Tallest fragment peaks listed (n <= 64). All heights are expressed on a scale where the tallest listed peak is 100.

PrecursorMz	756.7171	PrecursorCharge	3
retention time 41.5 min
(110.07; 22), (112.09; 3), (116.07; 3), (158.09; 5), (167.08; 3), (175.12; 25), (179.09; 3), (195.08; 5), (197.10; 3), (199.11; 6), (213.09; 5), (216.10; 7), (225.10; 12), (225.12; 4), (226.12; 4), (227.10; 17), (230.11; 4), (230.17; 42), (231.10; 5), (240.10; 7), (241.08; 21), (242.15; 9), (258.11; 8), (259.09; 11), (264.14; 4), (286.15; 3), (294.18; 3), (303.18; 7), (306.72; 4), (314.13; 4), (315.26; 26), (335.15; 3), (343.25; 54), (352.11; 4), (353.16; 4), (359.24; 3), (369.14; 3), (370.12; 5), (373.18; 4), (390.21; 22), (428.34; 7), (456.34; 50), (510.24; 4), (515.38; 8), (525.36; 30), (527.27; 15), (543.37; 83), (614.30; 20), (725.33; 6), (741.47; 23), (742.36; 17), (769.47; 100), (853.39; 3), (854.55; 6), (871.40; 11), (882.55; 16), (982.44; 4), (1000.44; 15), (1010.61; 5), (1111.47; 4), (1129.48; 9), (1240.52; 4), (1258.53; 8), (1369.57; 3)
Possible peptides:
1) (+229.16)-IISPELQEEEEQSHSQR 0.99
Modified residues: a TMT 6/10/11-plex tag on the N-terminus | Molecular formula: C92[13C]4H155N26[15N]O36 | Matched intensity: 94% | Backbone bonds with an ion: 15 of 16 | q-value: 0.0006 | Order taken from the database: P4-E5
Peaks accounted for:
m/z 769.47: b5
m/z 543.37: b3
m/z 343.25: b1
m/z 456.34: b2
m/z 230.17: intact tag
m/z 525.36: b3-H2O
m/z 315.26: a1
m/z 175.12: y1
m/z 741.47: a5
m/z 110.07: imm(H)
m/z 390.21: y3
m/z 241.08: internal EE-H2O
m/z 614.30: y5
m/z 227.10: internal PE
m/z 742.36: y6
m/z 882.55: b6
m/z 527.27: y4
m/z 1000.44: y8
m/z 225.10: internal SH
m/z 871.40: y7
m/z 259.09: internal EE
m/z 1129.48: y9
m/z 242.15: internal LQ
m/z 1258.53: y10
m/z 258.11: internal QE
m/z 515.38: a3
m/z 303.18: y2
m/z 428.34: a2
m/z 240.10: internal QE-H2O
m/z 216.10: internal QS
m/z 854.55: a6
m/z 725.33: y6-NH3
m/z 199.11: internal PE-CO
m/z 1010.61: b7
m/z 231.10: internal EE-CO
m/z 158.09: y1-NH3
m/z 1111.47: y9-H2O
m/z 314.13: internal SPE
m/z 264.14: y4++
m/z 1240.52: y10-H2O
m/z 510.24: y4-NH3
m/z 230.11: internal QE-CO
m/z 353.16: internal QSH
m/z 982.44: y8-H2O
m/z 373.18: y3-NH3
m/z 853.39: y7-H2O
m/z 1369.57: y11-NH3
m/z 335.15: internal QSH-H2O
m/z 286.15: y2-NH3
m/z 112.09: imm(R-NH3)
m/z 197.10: internal SH-CO

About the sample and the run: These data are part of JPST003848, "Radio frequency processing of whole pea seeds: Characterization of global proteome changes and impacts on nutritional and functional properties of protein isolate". Sample source (organism): Lathyrus oleraceus subsp. oleraceus. Sample details: material: seed protein isolate. The digestion used trypsin. Instrument: Q Exactive; fragmentation: HCD.